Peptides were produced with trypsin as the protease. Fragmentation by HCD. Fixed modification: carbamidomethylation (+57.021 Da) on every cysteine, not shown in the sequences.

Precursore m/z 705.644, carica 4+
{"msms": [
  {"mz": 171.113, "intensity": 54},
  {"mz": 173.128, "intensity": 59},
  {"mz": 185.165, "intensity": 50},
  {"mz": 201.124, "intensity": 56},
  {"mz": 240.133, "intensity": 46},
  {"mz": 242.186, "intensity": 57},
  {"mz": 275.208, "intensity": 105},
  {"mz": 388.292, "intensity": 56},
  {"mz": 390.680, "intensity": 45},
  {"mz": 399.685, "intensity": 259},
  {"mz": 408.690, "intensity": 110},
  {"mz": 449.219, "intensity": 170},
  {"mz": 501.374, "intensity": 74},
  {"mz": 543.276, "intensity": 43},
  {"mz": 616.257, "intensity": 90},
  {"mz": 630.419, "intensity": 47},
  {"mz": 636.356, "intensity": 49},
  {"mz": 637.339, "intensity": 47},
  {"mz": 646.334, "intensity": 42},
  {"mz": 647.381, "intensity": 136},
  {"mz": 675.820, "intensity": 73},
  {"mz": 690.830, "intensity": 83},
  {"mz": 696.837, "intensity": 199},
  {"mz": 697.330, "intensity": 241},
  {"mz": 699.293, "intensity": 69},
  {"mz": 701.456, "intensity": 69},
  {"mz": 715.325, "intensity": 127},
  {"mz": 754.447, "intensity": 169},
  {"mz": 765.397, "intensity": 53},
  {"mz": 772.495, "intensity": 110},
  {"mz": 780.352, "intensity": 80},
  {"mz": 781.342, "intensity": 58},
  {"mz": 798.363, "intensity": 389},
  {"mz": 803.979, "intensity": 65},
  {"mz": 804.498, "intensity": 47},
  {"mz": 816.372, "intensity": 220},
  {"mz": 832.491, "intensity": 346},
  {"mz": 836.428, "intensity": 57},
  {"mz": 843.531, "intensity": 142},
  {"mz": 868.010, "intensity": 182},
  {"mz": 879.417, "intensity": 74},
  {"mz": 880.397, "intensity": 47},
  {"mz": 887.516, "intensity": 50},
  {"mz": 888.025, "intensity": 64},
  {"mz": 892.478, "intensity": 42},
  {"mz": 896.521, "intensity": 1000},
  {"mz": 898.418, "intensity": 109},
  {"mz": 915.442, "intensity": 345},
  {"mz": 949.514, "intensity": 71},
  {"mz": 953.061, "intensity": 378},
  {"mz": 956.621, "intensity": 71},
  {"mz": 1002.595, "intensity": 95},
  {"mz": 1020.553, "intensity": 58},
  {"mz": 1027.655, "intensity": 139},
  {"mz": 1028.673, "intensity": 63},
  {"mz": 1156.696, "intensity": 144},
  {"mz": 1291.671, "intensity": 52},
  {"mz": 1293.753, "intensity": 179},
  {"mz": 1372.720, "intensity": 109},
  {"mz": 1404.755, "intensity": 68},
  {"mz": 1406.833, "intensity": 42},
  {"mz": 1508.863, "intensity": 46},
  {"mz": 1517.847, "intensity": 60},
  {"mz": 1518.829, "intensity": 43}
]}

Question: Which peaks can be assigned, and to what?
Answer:
* 896.521 = y_18^2
* 798.363 = b_7-H2O
* 953.061 = y_19^2
* 832.491 = y_16^2
* 915.442 = b_8
* 399.685 = b_7-H2O^2
* 816.372 = b_7
* 868.010 = y_17^2
* 1293.753 = y_12
* 449.219 = b_8-H2O^2
* 754.447 = y_14^2
* 1156.696 = y_11
* 843.531 = y_8
* 1027.655 = y_10
* 647.381 = y_12^2
* 715.325 = b_6
* 772.495 = y_7
* 408.690 = b_7^2
* 898.418 = b_8-NH3
* 275.208 = y_2
* 1002.595 = y_20^2
* 616.257 = b_5
* 501.374 = y_4
* 956.621 = y_9
* 701.456 = y_6
* 803.979 = y_15^2
* 888.025 = y_18-H2O^2 13C
* 173.128 = int. VT-CO
* 242.186 = int. LK
* 201.124 = int. VT
* 388.292 = y_3
* 171.113 = int. IG
* 887.516 = y_18-H2O^2
* 630.419 = y_5
* 240.133 = b_2-H2O
* 543.276 = b_10^2
* 1406.833 = y_13

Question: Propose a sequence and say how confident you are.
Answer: (ac)-SKDDQVTVIGAGVTLHEALAAAELLKK
Confidence: 99%
Close rivals: none

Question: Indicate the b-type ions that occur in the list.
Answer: b5, b6, b7, b8 and b10.

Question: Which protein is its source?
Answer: Transketolase (TKT, P29401), residues 498 to 524.

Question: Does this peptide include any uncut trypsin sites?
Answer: No cut occurred after K2 and K26, so the count is 2.